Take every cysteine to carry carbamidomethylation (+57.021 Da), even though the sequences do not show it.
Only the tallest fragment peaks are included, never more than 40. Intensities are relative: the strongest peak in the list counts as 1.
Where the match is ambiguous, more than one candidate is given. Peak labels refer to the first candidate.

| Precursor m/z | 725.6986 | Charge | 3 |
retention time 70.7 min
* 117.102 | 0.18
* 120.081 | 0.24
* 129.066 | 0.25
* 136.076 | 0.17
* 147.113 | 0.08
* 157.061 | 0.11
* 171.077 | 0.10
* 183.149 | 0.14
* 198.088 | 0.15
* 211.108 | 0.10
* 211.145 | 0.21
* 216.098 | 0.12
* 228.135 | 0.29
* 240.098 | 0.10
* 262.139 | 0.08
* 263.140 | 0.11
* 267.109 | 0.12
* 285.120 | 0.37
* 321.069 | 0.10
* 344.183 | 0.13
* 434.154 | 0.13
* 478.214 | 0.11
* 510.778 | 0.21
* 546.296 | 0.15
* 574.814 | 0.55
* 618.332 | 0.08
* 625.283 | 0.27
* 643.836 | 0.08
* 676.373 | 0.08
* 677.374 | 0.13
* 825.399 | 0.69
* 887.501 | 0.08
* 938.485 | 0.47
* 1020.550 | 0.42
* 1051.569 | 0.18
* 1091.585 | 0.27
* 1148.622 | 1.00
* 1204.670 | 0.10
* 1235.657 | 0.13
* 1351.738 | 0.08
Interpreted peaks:
344.183 y(3) +PLD
1020.550 y(10)
510.778 y(10)++
1091.585 y(11) +A
546.296 y(11)++
1204.670 y(12) +I
1351.738 y(13) +F
676.373 y(13)++
228.135 b(2) +VQ
211.108 b(2)-NH3
434.154 int(CCL)
120.081 immonium F
136.076 immonium Y
Peptide candidates:
* VQCCLYFIAPSGHGLKPLD [probable]
Mods: only the fixed ones
Calculated monoisotopic mass: 2174.0653 Da
Intensity explained: 28%
Backbone bonds with an ion: 6 of 18
From protein: Septin-7 (Septin7, O55131)
Position in protein: 157-175
Taxon: Mus musculus
Observed mass: 2174.074 Da
Stretches of unproven order: V1-Q2, C3-Y6, P10-K16, P17-D19

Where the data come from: Species sampled: Mus musculus. The sample: material: primary myoblasts; genotype: floxed control (Tnf flox); time: 2 days differentiation; extract: nuclear protein fraction. Peptides were produced with trypsin as the protease. Fragment spectra were generated by HCD and measured on Orbitrap Exploris 480.